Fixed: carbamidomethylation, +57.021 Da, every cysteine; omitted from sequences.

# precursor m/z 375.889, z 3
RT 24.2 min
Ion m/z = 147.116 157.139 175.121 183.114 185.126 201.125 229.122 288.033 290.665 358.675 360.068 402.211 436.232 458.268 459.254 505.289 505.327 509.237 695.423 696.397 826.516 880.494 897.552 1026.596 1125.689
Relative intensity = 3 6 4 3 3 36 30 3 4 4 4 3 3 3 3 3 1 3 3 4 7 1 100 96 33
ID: VEAIVRPWR
Estimated confidence: probable, 95%
PTMs: none
Chemical formula: C52H84N16O12
Intensity explained: 77%
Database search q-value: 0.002
Taxon: Cicer arietinum
Stretches of unproven order: I4-W8
Interpreted peaks: y1 (175.121) | y6 (826.516) | y7 (897.552) | y8 (1026.596) | b2 (229.122) | y5-17 (696.397) | y8-17(2+) (505.289) | a2 (201.125)

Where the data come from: The biological source of the sample is Cicer arietinum. The protein sample was treated with trypsin for digestion. Spectrometer: TripleTOF 6600.